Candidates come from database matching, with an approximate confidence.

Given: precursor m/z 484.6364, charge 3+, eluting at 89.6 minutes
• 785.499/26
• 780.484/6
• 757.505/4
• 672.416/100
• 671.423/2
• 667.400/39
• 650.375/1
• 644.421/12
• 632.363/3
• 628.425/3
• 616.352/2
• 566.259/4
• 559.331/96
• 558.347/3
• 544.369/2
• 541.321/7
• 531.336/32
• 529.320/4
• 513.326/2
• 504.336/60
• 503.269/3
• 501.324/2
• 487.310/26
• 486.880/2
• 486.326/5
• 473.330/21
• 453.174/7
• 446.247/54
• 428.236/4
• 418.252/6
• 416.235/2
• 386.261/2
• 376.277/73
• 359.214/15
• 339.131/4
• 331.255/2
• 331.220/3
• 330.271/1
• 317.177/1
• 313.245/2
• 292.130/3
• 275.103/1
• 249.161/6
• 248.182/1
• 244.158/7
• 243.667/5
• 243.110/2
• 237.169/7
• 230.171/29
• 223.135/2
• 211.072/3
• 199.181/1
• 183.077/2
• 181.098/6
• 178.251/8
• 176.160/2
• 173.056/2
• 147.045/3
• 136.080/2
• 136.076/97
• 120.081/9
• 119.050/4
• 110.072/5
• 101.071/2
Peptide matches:
1. (tmt)-ESILLYQK(tmt), probability 0.99
Modified residues: a TMT 6/10/11-plex tag on the N-terminus and a TMT 6/10/11-plex tag on K8
Elemental formula: C62[13C]8H116N12[15N]2O18
Calculated mass: 1450.8801 Da
Mass error: +5.0 ppm
Matched intensity: 83%
Backbone bonds with an ion: 7 of 7
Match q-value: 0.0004
Protein match: Rubrerythrin (Dhaf_2304, B8FTA1)
Location: 101-108
Marked peaks: {"y1": 376.277, "y2": 504.336, "y3": 667.400, "y4": 780.484, "b1": 359.214, "b2": 446.247, "b3": 559.331, "b4": 672.416, "b5": 785.499, "y2-H2O": 486.326, "y2-NH3": 487.310, "y2-NH3++": 244.158, "y3-NH3": 650.375, "b2-H2O": 428.236, "b3-H2O": 541.321, "a1": 331.220, "a2": 418.252, "a3": 531.336, "a4": 644.421, "a5": 757.505, "int(YQ)": 292.130, "imm. Q": 101.071, "imm. Y": 136.076, "cleaved tag": 230.171}

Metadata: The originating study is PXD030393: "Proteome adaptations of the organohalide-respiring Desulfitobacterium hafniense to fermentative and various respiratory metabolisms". The analysed material came from Desulfitobacterium hafniense DCB-2. Sample details: strain: DCB-2; material: cells; extract: OFF-Gel peptide fraction; fraction: 04. Cleavage enzyme: trypsin. Acquired on Orbitrap Fusion Lumos with HCD.